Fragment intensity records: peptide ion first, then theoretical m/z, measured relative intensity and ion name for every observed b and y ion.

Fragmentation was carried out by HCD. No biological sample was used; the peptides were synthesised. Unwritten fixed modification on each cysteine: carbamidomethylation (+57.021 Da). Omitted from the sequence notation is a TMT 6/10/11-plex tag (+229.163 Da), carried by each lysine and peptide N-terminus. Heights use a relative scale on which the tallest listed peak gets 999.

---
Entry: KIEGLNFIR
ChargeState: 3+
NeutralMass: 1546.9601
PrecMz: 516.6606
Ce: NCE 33
moz: [175.1190,288.2030,294.2177,350.7597,415.2810,435.2714,443.7917,500.3338,549.3143,557.3552,587.4281,630.8895,662.3984,687.4315,719.4199,848.4625,961.5466]
abundance: [779,30,260,120,290,20,140,200,40,999,10,619,20,190,110,50,40]
annotation: ["y1","y2","b1++","b2++","b3++","y3","b4++","b5++","y4","b6++","b1","b7++","y5","b8++","y6","y7","y8"]

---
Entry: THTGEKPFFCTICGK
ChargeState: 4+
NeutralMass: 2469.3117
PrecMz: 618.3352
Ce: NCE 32
moz: [285.1659,297.1676,313.6766,331.2179,353.7096,371.5536,376.2757,378.1979,403.9046,404.2334,433.2972,452.9274,468.2768,501.9502,555.2938,556.8268,588.9763,593.3278,605.3532,678.8875,706.4119,752.4216,755.3885,807.4596,832.4370,858.4725,882.9608,939.5029,951.5045,967.4902]
abundance: [10,140,20,20,20,80,160,40,40,20,410,170,50,210,90,460,60,999,40,130,160,190,50,70,120,20,180,50,50,20]
annotation: ["b3++","y3++","b4++","b1","y4++","b6+++","y1","b5++","b7+++","y5++","y2","b8+++","b2","b9+++","b10+++","b6++","b11+++","y3","b7++","b8++","y4","b9++","b5","y5","b10++","y10++","b11++","b12++","y12++","y6"]

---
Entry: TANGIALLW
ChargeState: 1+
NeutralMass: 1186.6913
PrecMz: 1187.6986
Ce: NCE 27
moz: [331.2179,402.2550,516.2979,573.3194,686.4034,757.4406,870.5247,983.6087]
abundance: [20,40,90,70,350,430,769,999]
annotation: ["b1","b2","b3","b4","b5","b6","b7","b8"]

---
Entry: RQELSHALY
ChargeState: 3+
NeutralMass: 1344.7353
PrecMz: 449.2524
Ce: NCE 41
moz: [182.0812,193.6393,257.6686,295.1652,322.1899,378.7319,386.2713,422.2479,490.7774,514.3299,526.2960,643.3725,756.4565,843.4886]
abundance: [160,20,30,30,529,240,80,999,370,20,30,220,140,410]
annotation: ["y1","b1++","b2++","y2","b3++","b4++","b1","b5++","b6++","b2","b7++","b3","b4","b5"]

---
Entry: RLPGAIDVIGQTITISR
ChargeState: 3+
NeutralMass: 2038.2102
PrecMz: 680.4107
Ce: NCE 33
moz: [175.1190,193.6393,262.1510,362.7370,375.2350,386.2713,419.2790,476.2827,476.7925,526.3267,582.8687,589.3668,611.3795,675.4088,690.4145,724.4667,725.9326,782.4746,818.4730,832.9985,837.5508,875.4945,933.0565,952.5778,988.5786,1051.6461,1087.6470,1164.7302,1202.6740,1221.7517]
abundance: [50,20,20,50,20,10,40,100,999,320,190,80,70,100,140,30,50,20,80,20,20,440,20,160,170,80,100,20,40,20]
annotation: ["y1","b1++","y2","b5++","y3","b1","b6++","y4","b7++","b8++","b9++","y5","b10++","b11++","y6","b5","b12++","b13++","y7","b14++","b6","y8","b16++","b7","y9","b8","y10","b9","y11","b10"]

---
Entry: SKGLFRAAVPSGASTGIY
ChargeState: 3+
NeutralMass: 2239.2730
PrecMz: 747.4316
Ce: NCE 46
moz: [182.0812,295.1652,317.2022,337.7337,366.2444,422.7865,496.3207,574.3712,609.8898,645.4083,674.4601,694.9426,731.4816,743.4689,786.9849,815.4957,844.5657,851.0142,894.5303,945.0541,991.6341,1218.7723,1289.8094,1388.8778]
abundance: [999,149,224,75,104,268,358,388,224,775,119,462,89,60,149,522,104,149,60,30,89,30,15,30]
annotation: ["y1","y2","b1","b2++","b3++","b4++","b5++","b6++","b7++","b8++","b2","b9++","b3","b10++","b11++","b12++","b4","b13++","b14++","b15++","b5","b7","b8","b9"]

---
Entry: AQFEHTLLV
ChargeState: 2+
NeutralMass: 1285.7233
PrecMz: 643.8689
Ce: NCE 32
moz: [231.1703,421.7216,429.2659,472.2454,528.7874,576.3343,585.3295,705.3769,842.4358,943.4835]
abundance: [50,440,20,999,390,90,200,180,60,20]
annotation: ["y2","b5++","b2","b6++","b7++","b3","b8++","b4","b5","b6"]

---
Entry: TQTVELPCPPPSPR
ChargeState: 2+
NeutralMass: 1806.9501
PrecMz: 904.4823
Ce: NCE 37
moz: [175.1190,272.1717,331.2179,359.2037,454.2263,456.2565,459.2765,553.3093,560.3242,650.3621,659.3926,788.4351,810.3927,901.5192,907.4454,998.5720,1020.5295,1149.5721,1158.6027,1248.6405,1349.6882,1477.7468,1633.8457]
abundance: [210,180,410,30,20,80,340,170,410,549,360,999,80,689,769,30,410,300,280,200,230,200,80]
annotation: ["y1","y2","b1","y3","y8++","y4","b2","y5","b3","y6","b4","b5","y7","b6","y8","b7","y9","y10","b8","y11","y12","y13","b13"]

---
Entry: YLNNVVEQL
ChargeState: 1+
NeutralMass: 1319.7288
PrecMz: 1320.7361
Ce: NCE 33
moz: [260.1605,389.2031,393.2336,506.3176,620.3605,734.4034,833.4719,932.5403,1061.5829,1189.6415]
abundance: [20,10,450,340,380,999,979,599,420,160]
annotation: ["y2","y3","b1","b2","b3","b4","b5","b6","b7","b8"]

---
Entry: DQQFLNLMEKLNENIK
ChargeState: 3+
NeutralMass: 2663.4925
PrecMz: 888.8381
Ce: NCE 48
moz: [345.1971,376.2757,473.2557,489.3598,601.3143,603.4027,732.4453,748.3827,846.4882,861.4668,959.5723,975.5097,1088.5938,1219.6343,1348.6769]
abundance: [999,569,529,150,709,100,40,380,80,130,50,220,70,30,10]
annotation: ["b1","y1","b2","y2","b3","y3","y4","b4","y5","b5","y6","b6","b7","b8","b9"]

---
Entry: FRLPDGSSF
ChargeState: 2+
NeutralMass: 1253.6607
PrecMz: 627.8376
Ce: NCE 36
moz: [166.0863,253.1183,340.1503,372.2419,377.2386,429.7554,458.2661,501.7821,533.3397,545.2982,609.2515,646.4238,722.3356,743.4766,858.5035,878.4366,915.5250,1002.5570,1089.5890]
abundance: [320,260,10,30,50,999,80,110,120,180,150,40,40,20,90,50,50,40,20]
annotation: ["y1","y2","y3","b4++","b1","b5++","b6++","b7++","b2","b8++","y6","b3","y7","b4","b5","y8","b6","b7","b8"]

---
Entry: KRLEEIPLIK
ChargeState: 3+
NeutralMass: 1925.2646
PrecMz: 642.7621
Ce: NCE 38
moz: [350.2520,372.2682,376.2757,489.3598,493.3316,535.8365,557.8528,592.3786,602.4438,614.3949,662.9213,699.4966,719.4633,776.0054,812.5807,941.6233,1114.6985,1183.7500,1227.7825,1551.0034]
abundance: [115,115,845,423,346,77,999,38,154,384,192,960,346,192,192,77,115,38,77,38]
annotation: ["y4++","b2++","y1","y2","b4++","y7++","b5++","y8++","y3","b6++","b7++","y4","b8++","b9++","y5","y6","b5","y8","b6","b9"]

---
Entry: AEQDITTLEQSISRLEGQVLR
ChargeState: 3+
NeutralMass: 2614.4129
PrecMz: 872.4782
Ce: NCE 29
moz: [175.1190,301.2073,430.2499,572.3515,673.3354,693.3966,786.4195,814.4781,887.4672,901.4783,972.0496,988.5148,1022.5416,1093.5924,1101.5989,1115.0817,1158.1136,1164.6158,1221.1578,1230.6415]
abundance: [545,91,182,363,545,454,182,182,91,91,636,91,272,182,182,182,182,182,363,999]
annotation: ["y1","b1","b2","y5","b4","y12++","b5","y7","b6","b14++","y17++","b7","b16++","y19++","b8","b18++","y20++","b19++","b20++","b9"]